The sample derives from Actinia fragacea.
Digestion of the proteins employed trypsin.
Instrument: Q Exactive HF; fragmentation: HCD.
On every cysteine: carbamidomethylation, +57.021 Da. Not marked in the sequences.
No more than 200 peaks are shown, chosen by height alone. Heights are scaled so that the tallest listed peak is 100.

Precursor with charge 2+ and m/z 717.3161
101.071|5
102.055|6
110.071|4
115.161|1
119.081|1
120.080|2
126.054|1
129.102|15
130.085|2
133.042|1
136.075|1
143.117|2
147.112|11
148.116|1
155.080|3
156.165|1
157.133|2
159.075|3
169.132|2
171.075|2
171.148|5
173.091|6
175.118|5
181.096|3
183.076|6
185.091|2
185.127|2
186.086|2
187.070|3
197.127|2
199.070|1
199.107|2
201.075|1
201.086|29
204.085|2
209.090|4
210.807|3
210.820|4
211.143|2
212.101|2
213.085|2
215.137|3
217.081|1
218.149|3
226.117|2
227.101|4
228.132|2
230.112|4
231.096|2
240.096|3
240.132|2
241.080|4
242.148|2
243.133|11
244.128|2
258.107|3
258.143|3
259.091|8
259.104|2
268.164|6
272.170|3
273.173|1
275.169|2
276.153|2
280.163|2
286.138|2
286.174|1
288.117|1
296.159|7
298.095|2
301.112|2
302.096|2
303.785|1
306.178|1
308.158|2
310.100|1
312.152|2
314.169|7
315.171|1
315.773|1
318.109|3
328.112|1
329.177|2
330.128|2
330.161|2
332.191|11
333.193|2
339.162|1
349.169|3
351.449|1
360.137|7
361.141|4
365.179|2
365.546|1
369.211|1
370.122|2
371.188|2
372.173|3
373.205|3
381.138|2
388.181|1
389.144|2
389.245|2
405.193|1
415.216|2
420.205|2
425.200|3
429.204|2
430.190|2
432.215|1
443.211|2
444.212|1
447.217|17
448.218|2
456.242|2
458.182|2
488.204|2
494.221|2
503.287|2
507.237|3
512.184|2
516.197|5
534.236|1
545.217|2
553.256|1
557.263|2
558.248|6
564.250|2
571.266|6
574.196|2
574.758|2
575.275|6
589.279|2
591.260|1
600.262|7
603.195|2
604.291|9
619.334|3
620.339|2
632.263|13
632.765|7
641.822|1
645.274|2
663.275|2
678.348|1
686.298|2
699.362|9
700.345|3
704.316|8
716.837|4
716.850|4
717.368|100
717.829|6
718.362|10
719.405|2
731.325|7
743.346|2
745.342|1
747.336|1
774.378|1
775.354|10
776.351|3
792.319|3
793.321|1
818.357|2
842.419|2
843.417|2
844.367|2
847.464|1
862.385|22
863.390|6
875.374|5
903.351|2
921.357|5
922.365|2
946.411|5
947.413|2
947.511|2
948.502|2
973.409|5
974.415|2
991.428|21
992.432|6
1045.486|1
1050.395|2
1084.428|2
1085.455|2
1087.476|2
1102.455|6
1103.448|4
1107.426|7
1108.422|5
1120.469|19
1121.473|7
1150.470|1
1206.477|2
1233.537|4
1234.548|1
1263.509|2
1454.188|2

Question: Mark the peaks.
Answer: 147.11 is y1 | 275.17 is y2 | 332.19 is y3 | 447.22 is y4 | 575.28 is y5 | 704.32 is y6 | 775.35 is y7 | 388.18 is y7^2 | 862.39 is y8 | 991.43 is y9 | 1120.47 is y10 | 201.09 is b2 | 314.17 is b3 | 443.21 is b4 | 1102.46 is b10 | 129.10 is y1-H2O | 130.09 is y1-NH3 | 258.14 is y2-NH3 | 429.20 is y4-H2O | 430.19 is y4-NH3 | 558.25 is y5-NH3 | 844.37 is y8-H2O | 973.41 is y9-H2O | 183.08 is b2-H2O | 296.16 is b3-H2O | 425.20 is b4-H2O | 1084.43 is b10-H2O | 102.06 is a1 | 173.09 is a2 | 286.17 is a3 | 415.22 is a4 | 157.13 is AI-CO internal | 159.08 is SA internal | 185.13 is AI internal | 186.09 is GQ internal | 199.07 is ES-H2O internal | 215.14 is IE-CO internal | 217.08 is ES internal | 230.11 is EQ-CO internal | 231.10 is EE-CO internal | 240.10 is EQ-H2O internal | 241.08 is EE-H2O internal | 243.13 is IE internal | 258.11 is EQ internal | 259.09 is EE internal | 288.12 is ESA internal | 301.11 is QN(deam)G internal | 372.17 is IEE internal | 101.07 is imm. Q | 148.12 is y1 isotope | 315.17 is b3 isotope | 333.19 is y3 isotope | 448.22 is y4 isotope | 776.35 is y7 isotope | 863.39 is y8 isotope | 974.42 is y9-H2O isotope | 992.43 is y9 isotope | 1121.47 is y10 isotope

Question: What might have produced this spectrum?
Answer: EAIEESAEQN(deam)GQK, probability 90%

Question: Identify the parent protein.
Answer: HIV Tat-specific factor 1-like (LOC116301984, A0A6P8IJX9, Actinia tenebrosa), residues 152 to 164.